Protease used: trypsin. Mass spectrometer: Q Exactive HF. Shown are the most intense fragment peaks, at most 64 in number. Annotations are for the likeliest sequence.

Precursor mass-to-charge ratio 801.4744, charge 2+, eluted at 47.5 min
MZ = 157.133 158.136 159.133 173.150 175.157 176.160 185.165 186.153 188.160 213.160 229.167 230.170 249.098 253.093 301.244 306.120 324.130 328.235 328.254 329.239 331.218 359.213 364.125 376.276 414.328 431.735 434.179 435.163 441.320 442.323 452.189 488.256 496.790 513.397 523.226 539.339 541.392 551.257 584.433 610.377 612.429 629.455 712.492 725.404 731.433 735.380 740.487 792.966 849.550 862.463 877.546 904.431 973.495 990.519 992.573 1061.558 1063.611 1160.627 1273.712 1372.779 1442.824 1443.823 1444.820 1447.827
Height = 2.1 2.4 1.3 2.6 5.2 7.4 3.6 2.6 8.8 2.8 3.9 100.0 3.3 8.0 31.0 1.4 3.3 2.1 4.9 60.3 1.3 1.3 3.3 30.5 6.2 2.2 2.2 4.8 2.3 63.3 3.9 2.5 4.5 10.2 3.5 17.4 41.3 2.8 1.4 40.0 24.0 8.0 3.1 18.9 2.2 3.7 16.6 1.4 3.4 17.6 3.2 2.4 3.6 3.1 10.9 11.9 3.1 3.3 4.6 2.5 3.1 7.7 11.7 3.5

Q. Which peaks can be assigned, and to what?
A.
- 376.276: y1
- 539.339: y2
- 610.377: y3
- 725.404: y4
- 862.463: y5
- 431.735: y5++
- 990.519: y6
- 1061.558: y7
- 1160.627: y8
- 1273.712: y9
- 329.239: b1
- 442.323: b2
- 541.392: b3
- 612.429: b4
- 740.487: b5
- 877.546: b6
- 992.573: b7
- 496.790: b7++
- 1063.611: b8
- 973.495: y6-NH3
- 301.244: a1
- 414.328: a2
- 513.397: a3
- 584.433: a4
- 712.492: a5
- 849.550: a6
- 792.966: p-NH3++
- 185.165: int LV-CO
- 213.160: int LV
- 253.093: int HD
- 324.130: int HDA
- 452.189: int AQHD
- 230.170: tag ion

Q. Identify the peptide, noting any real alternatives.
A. [TMT6plex]-VLVAQHDAYK[TMT6plex] (confidence 0.99)

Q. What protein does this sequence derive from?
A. Electron transfer flavoprotein subunit alpha, mitochondrial (Etfa, Q99LC5), residues 76 to 85.

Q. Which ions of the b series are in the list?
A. b1, b2, b3, b4, b5, b6, b7 and b8.

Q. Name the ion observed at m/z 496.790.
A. Identity of m/z 496.790: b7++ - the first 7 residues (VLVAQHD), charge 2+.

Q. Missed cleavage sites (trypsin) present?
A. No missed cleavages.